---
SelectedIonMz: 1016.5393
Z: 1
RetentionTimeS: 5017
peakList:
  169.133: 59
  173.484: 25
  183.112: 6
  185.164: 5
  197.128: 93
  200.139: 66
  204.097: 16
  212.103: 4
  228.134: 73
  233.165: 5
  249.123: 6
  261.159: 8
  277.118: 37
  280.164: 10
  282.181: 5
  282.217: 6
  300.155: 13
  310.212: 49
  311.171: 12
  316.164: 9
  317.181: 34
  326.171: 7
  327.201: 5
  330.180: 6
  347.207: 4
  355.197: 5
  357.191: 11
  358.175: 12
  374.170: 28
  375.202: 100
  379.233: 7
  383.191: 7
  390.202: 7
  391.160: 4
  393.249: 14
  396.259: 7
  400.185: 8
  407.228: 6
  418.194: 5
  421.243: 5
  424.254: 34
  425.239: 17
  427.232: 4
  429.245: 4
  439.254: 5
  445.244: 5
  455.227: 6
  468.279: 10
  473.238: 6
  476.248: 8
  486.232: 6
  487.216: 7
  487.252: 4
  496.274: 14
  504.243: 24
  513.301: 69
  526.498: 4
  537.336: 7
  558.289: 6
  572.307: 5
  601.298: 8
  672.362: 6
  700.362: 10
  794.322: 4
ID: NLFEPVINA, 0.99
PTMs: none; Calculated monoisotopic mass: 1015.5338 Da; Precursor error: -1.8 ppm; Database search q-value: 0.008; From protein: Serine/threonine-protein phosphatase 4 regulatory subunit 3B (PPP4R3B, Q5MIZ7); Protein's organism: Homo sapiens; Measured neutral mass: 1015.532 Da
Labelled peaks:
375.202: b3
197.128: int PV
228.134: b2
513.301: y5
200.139: a2
169.133: int PV-CO
310.212: int PVI
277.118: int FE
424.254: int PVIN
317.181: y3
374.170: int FEP
504.243: b4
204.097: y2
496.274: y5-NH3
700.362: b6
476.248: a4
261.159: int LF
601.298: b5
326.171: int EPV
390.202: int LFE
487.216: b4-NH3
473.238: int FEPV
672.362: a6
249.123: int FE-CO
486.232: b4-H2O
439.254: int EPVI
327.201: int VIN
233.165: int LF-CO
487.252: int LFEP
347.207: a3

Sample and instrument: The material is from Homo sapiens. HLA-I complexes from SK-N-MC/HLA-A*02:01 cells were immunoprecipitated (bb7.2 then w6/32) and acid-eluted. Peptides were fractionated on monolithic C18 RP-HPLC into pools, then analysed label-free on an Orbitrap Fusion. The sample: run type: fraction series; strain: SK-N-MC expressing HLA-A*02:01; material: cells; health: Ewing sarcoma; treatment: untreated; extract: HLA class I peptides (bb7.2 immunoprecipitation); fraction: 5. These peptides were analyzed without prior protease digestion. Instrument used: Orbitrap Fusion.